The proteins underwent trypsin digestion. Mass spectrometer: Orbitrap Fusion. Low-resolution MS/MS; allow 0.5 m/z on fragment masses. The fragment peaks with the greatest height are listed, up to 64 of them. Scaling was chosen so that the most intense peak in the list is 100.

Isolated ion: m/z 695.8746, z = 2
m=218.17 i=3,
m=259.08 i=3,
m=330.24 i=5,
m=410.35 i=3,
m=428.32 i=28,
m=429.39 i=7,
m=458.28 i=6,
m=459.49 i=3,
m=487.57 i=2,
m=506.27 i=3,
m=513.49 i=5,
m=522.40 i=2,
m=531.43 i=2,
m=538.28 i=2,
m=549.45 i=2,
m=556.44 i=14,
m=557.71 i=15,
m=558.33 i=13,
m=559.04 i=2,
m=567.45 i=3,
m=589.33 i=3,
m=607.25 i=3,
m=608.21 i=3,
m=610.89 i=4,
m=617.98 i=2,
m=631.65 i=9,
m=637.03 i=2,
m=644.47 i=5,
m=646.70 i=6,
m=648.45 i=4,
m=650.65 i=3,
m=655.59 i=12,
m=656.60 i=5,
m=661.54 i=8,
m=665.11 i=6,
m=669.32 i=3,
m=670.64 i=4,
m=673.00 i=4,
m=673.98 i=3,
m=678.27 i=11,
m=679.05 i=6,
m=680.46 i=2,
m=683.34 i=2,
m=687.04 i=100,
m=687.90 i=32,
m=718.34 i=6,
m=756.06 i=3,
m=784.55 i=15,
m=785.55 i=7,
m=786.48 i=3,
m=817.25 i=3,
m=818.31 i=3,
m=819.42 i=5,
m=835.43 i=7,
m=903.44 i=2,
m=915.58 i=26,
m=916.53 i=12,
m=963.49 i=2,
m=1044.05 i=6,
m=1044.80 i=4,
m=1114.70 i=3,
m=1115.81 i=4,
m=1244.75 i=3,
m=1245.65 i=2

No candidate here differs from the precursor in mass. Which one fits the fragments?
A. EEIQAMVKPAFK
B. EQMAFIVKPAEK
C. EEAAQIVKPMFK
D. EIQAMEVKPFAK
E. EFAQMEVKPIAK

Select E (EFAQMEVKPIAK).

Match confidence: 99%
Fragment assignments: 218.17 [y2+], 259.08 [b2-H2O+], 330.24 [b3-H2O+], 410.35 [y4-H2O+], 428.32 [y4+], 429.39 [y4+ 13C], 556.44 [y5+], 557.71 [y10++], 589.33 [b5-H2O+], 607.25 [b5+], 631.65 [y11++], 655.59 [y6+], 656.60 [y6+ 13C], 687.04 [precursor-H2O++], 718.34 [b6-H2O+], 784.55 [y7+], 785.55 [y7+ 13C], 818.31 [b7-NH3+], 835.43 [b7+], 915.58 [y8+], 916.53 [y8+ 13C], 963.49 [b8+], 1114.70 [y10+]